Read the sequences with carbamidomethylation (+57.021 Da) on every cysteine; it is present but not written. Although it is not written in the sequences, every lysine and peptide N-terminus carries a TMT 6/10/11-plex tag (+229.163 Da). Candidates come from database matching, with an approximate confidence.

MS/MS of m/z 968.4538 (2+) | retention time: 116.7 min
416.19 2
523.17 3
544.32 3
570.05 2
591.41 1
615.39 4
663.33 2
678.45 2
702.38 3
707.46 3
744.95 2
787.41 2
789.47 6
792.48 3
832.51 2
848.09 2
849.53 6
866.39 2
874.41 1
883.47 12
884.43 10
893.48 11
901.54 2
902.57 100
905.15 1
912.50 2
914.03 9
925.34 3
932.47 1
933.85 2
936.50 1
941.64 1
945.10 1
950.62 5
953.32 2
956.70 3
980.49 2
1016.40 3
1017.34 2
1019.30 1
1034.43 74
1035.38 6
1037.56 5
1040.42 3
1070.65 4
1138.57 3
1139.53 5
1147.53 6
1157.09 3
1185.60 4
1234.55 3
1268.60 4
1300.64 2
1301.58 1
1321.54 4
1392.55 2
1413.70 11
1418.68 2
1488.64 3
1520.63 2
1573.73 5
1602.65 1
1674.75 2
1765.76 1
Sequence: WQASSLPADDLCTEN [confident, 99%]
Modified residues: only the fixed ones | Elemental formula: C79[13C]4H127N20[15N]O30S | Calculated mass: 1934.8883 Da | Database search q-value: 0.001 | Protein match: Cytoplasmic dynein 1 heavy chain 1 (DYNC1H1, Q14204) | Position in protein: 3562-3576 | Organism: Homo sapiens | Observed mass: 1934.893 Da | Cleavage: one end was not made by the enzyme
Fragment matches:
523.17: y4
866.39: y7
1034.43: y9
1147.53: y10
1234.55: y11
1321.54: y12
1392.55: y13
1520.63: y14
544.32: b2
615.39: b3
702.38: b4
789.47: b5
902.57: b6
1070.65: b8
1185.60: b9
1300.64: b10
1413.70: b11
1573.73: b12
1674.75: b13
1016.40: y9-H2O
1035.38: y9+i
1301.58: b10+i

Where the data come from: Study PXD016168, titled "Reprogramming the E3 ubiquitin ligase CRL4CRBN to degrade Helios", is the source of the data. Species sampled: Homo sapiens. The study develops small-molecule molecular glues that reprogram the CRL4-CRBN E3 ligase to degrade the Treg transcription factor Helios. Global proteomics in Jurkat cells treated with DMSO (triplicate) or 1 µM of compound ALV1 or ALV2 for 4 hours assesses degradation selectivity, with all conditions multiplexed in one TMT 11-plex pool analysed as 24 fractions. Sample conditions: run type: fraction series; strain: Jurkat; material: cells; health: T-cell acute lymphoblastic leukemia cell line; time: 4 hours; tmt channels: vehicle (DMSO) x3, ALV1 1 µM, ALV2 1 µM; fraction: 3. Digestion of the proteins employed trypsin. These are CID spectra acquired on Orbitrap Fusion Lumos. Fragment masses are of low resolution, good to about 0.5 m/z.